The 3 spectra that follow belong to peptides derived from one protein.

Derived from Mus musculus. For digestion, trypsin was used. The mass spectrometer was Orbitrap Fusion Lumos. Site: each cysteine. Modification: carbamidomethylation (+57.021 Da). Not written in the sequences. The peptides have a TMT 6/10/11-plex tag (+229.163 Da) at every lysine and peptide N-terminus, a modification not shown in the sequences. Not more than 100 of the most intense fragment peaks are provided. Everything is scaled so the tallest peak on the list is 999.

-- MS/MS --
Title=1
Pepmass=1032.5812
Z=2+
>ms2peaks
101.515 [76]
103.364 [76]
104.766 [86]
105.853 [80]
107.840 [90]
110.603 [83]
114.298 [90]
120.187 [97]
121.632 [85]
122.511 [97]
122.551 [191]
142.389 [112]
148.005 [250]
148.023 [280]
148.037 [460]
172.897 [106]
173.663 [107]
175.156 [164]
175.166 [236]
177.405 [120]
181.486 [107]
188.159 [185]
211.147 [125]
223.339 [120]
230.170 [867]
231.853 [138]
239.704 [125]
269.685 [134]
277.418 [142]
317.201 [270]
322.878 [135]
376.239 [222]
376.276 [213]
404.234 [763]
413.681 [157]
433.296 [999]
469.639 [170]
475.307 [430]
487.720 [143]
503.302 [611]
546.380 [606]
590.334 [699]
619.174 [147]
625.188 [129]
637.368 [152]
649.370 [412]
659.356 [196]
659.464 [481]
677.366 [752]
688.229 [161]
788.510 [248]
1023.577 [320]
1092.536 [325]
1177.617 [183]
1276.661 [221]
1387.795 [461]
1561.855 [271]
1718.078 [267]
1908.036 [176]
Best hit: SSVSSPSSGSLAELLGK - 0.99
Explained peaks: tag ion at 230.170 | b1 at 317.201 | a2 at 376.239 | y1 at 376.276 | b2 at 404.234 | y2 at 433.296 | a3 at 475.307 | b3 at 503.302 | y3 at 546.380 | b4 at 590.334 | y11-NH3++ at 637.368 | a5 at 649.370 | b5-H2O at 659.356 | y4 at 659.464 | b5 at 677.366 | y5 at 788.510 | p-H2O++ at 1023.577 | b10 at 1092.536 | b12 at 1276.661 | y12 at 1387.795 | y14 at 1561.855

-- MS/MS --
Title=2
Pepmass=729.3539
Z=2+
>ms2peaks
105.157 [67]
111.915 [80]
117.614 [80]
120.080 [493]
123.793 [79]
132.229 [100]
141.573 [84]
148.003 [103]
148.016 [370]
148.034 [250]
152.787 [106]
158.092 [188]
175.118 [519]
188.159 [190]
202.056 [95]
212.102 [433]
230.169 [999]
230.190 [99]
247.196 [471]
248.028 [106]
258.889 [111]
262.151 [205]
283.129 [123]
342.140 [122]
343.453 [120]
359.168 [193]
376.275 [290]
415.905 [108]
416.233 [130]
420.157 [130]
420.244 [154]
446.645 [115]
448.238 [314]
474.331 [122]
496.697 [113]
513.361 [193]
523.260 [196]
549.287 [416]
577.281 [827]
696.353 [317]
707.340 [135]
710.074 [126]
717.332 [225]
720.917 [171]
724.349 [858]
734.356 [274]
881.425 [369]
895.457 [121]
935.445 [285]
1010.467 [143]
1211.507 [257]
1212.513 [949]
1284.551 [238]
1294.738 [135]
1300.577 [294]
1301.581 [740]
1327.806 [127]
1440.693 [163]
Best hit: W[Dioxidation]EFPNFNSR - 0.90
Explained peaks: immonium F at 120.080 | y1-NH3 at 158.092 | y1 at 175.118 | internal PN at 212.102 | tag ion at 230.169 | y2 at 262.151 | y3-NH3 at 359.168 | a1 at 420.244 | b1 at 448.238 | y4 at 523.260 | a2 at 549.287 | b2 at 577.281 | a3 at 696.353 | y6-NH3 at 717.332 | b3 at 724.349 | y6 at 734.356 | y7 at 881.425 | b5 at 935.445 | y8 at 1010.467

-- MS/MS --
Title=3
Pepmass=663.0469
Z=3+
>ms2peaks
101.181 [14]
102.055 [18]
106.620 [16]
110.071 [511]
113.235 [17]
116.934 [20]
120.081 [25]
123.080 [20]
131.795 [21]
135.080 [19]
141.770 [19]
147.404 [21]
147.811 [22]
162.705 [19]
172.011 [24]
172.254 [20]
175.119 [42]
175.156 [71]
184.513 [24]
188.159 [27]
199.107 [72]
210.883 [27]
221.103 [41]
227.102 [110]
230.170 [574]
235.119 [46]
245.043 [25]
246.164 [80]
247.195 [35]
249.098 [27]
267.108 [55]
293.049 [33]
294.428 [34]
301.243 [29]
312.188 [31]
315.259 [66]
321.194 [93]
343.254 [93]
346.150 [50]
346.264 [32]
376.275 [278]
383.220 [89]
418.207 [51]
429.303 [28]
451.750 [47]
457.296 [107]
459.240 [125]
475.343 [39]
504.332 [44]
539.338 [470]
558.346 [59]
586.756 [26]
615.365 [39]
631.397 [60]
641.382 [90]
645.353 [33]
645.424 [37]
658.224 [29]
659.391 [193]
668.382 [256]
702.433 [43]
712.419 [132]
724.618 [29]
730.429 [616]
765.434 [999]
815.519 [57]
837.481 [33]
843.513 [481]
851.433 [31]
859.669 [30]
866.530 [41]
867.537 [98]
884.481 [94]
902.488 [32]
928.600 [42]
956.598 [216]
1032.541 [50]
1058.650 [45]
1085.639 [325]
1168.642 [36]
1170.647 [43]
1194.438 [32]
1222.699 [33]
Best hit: INTTALLEHPEYK - 0.99
Explained peaks: immonium E at 102.055 | immonium H at 110.071 | internal PE-CO at 199.107 | internal PE at 227.102 | tag ion at 230.170 | internal HP at 235.119 | internal EH-H2O at 249.098 | internal EH at 267.108 | a1 at 315.259 | b1 at 343.254 | y1 at 376.275 | y4++ at 383.220 | a2 at 429.303 | y5++ at 451.750 | b2 at 457.296 | y2 at 539.338 | b3 at 558.346 | a4 at 631.397 | b4-H2O at 641.382 | b4 at 659.391 | y3 at 668.382 | a5 at 702.433 | b5-H2O at 712.419 | b5 at 730.429 | y4 at 765.434 | a6 at 815.519 | b6 at 843.513 | y5-H2O at 884.481 | y5 at 902.488 | a7 at 928.600 | b7 at 956.598 | b8 at 1085.639 | b9 at 1222.699

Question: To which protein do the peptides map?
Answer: FAST kinase domain-containing protein 4 (Tbrg4, Q91YM4).

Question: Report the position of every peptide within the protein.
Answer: SSVSSPSSGSLAELLGK (41-57), INTTALLEHPEYK (456-468), WEFPNFNSR (565-573).

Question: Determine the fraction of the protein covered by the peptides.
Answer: Together they cover 39 out of 630 residues (6%).